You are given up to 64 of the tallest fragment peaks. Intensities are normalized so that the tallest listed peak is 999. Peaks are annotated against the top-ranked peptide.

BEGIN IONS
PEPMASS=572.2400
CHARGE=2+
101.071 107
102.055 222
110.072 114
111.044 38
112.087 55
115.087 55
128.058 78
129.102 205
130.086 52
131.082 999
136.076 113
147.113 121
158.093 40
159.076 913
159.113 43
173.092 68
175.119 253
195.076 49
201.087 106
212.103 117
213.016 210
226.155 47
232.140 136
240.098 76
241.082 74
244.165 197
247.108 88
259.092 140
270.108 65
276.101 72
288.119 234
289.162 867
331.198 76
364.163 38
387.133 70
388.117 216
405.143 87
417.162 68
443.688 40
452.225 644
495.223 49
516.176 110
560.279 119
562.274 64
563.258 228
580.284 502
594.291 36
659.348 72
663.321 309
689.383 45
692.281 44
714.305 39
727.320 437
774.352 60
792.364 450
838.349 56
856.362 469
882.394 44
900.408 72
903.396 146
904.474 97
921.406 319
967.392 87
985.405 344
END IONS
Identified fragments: {"175.119": "y1 +R", "232.140": "y2 +G", "289.162": "y3 +G", "452.225": "y4 +Y", "580.284": "y5 +Q", "727.320": "y6 +M[Oxidation]", "364.163": "y6^2", "856.362": "y7 +E", "985.405": "y8 +E", "159.076": "b2 +SA", "288.119": "b3 +E", "417.162": "b4 +E", "158.093": "y1-NH3", "563.258": "y5-NH3", "663.321": "y6-CH4SO", "792.364": "y7-CH4SO", "838.349": "y7-H2O", "921.406": "y8-CH4SO", "967.392": "y8-H2O", "270.108": "b3-H2O", "131.082": "a2", "173.092": "internal-AE-CO", "201.087": "internal-AE", "241.082": "internal-EE-H2O", "259.092": "internal-EE", "276.101": "internal-M[Oxidation]Q", "387.133": "internal-EM[Oxidation]Q-H2O", "405.143": "internal-EM[Oxidation]Q", "101.071": "imm. Q", "102.055": "imm. E", "112.087": "imm. R-NH3", "136.076": "imm. Y"}
Possible identities:
1) SAEEM[Oxidation]QYGGR	confident
Mass error: -0.7 ppm; Explained intensity: 75%; Bond coverage: 8 of 9; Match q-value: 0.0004

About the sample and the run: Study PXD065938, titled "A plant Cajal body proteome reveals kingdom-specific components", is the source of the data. Source organism: Nicotiana benthamiana. Experimental condition: material: leaf; extract: streptavidin-enriched biotinylated proteins; treatment: biotin labelling; method: Q Exactive HF, top7; pooled peak list. Enzymatic digestion was performed using trypsin. Fragment m/z values are singly charged equivalents where a charge could be assigned, and as recorded otherwise.